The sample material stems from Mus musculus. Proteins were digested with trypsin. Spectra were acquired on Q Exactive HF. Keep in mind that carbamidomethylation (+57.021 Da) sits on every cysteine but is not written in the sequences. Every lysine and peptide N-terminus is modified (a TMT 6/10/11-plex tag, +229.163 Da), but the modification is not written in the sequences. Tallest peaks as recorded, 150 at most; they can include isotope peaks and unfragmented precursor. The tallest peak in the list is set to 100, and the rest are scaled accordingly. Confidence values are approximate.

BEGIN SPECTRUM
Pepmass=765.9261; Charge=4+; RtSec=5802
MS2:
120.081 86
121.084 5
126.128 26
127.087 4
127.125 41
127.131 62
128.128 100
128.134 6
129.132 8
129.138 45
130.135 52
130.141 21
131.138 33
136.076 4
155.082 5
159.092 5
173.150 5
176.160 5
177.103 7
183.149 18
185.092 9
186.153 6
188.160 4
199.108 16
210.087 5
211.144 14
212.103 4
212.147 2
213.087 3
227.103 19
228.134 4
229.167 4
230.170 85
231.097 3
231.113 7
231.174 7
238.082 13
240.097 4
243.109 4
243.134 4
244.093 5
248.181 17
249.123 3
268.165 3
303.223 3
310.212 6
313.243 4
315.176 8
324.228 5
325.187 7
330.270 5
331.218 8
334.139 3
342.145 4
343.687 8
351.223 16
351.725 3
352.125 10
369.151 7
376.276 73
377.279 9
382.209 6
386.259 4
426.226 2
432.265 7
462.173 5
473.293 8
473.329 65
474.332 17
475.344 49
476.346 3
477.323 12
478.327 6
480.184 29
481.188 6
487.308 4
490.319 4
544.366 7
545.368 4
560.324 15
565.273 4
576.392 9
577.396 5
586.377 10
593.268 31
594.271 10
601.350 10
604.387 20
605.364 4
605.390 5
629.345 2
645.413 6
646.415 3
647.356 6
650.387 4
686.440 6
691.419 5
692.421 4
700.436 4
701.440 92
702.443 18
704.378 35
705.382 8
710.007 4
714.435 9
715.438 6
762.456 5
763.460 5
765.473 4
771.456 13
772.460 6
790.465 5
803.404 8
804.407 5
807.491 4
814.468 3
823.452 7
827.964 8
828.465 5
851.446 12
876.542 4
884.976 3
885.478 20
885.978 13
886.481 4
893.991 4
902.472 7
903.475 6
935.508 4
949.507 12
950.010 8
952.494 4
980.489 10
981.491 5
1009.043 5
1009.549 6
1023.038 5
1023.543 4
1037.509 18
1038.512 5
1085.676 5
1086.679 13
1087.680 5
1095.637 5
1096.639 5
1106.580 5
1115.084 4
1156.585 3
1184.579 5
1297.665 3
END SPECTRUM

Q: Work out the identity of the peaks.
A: 376.276 is y1, 475.344 is y2, 604.387 is y3, 701.440 is y4, 351.223 is y4^2, 331.218 is b1, 432.265 is b2, 560.324 is b3, 647.356 is b4, 704.378 is b5, 851.446 is b6, 980.489 is b7, 1037.509 is b8, 1184.579 is b9, 1297.665 is b10, 827.964 is b11^2, 885.478 is b12^2, 949.507 is b13^2, 1023.038 is b14^2, 586.377 is y3-18, 629.345 is b4-18, 1115.084 is b16-18^2, 303.223 is a1, 823.452 is a6, 952.494 is a7, 1156.585 is a9, 183.149 is internal LP-28, 199.108 is internal PE-28, 211.144 is internal LP, 227.103 is internal PE, 231.113 is internal FT-18, 244.093 is internal DQ, 249.123 is internal FT, 334.139 is internal GFE, 473.293 is internal KD, 601.350 is internal KDQ, 714.435 is internal LKDQ, 120.081 is imm F, 230.170 is tag ion, 126.128 is reporter ion, 127.125 is reporter ion, 127.131 is reporter ion, 128.128 is reporter ion, 128.134 is reporter ion, 129.132 is reporter ion, 129.138 is reporter ion, 130.135 is reporter ion, 130.141 is reporter ion, 131.138 is reporter ion, 121.084 is imm F+i, 212.147 is internal LP+i, 231.174 is tag ion+i, 351.725 is y4^2+i, 377.279 is y1+i, 476.346 is y2+i, 605.390 is y3+i, 702.443 is y4+i, 705.382 is b5+i, 715.438 is internal LKDQ+i, 828.465 is b11^2+i, 885.978 is b12^2+i, 886.481 is b12^2+2i, 950.010 is b13^2+i, 981.491 is b7+i, 1023.543 is b14^2+i, 1038.512 is b8+i

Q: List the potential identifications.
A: TTQSGFEGFLKDQFTTLPEVK [99%]

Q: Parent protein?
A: Uricase (Uox, P25688), residues 165 to 185.

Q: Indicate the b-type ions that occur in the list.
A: b1, b2, b3, b4, b5, b6, b7, b8, b9, b10, b11, b12, b13 and b14.

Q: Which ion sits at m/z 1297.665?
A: m/z: 1297.665 | Ion: b10 | Description: the first 10 residues (TTQSGFEGFL), charge 1+